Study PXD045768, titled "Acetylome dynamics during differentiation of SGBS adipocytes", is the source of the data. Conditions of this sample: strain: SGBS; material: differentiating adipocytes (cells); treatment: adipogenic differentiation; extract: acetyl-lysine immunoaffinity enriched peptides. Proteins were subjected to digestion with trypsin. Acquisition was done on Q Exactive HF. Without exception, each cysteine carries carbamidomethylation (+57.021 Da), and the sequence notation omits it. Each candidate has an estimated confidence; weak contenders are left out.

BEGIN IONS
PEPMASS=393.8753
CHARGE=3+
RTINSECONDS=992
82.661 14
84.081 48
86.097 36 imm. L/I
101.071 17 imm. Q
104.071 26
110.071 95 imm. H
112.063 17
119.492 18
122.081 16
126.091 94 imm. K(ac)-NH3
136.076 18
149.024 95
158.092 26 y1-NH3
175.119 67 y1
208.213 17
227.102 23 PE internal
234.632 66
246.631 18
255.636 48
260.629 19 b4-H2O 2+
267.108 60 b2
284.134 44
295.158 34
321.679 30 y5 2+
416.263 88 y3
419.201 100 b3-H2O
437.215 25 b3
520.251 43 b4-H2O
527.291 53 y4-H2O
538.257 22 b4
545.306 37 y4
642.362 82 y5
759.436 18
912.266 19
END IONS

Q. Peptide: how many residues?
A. Residue count: 9.

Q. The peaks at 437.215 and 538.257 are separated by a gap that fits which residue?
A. Spacing 101.042 -> threonine (T), residue mass 101.048.

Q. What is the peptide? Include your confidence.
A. {"HEK(+42.01)TPEQLR": "very high"}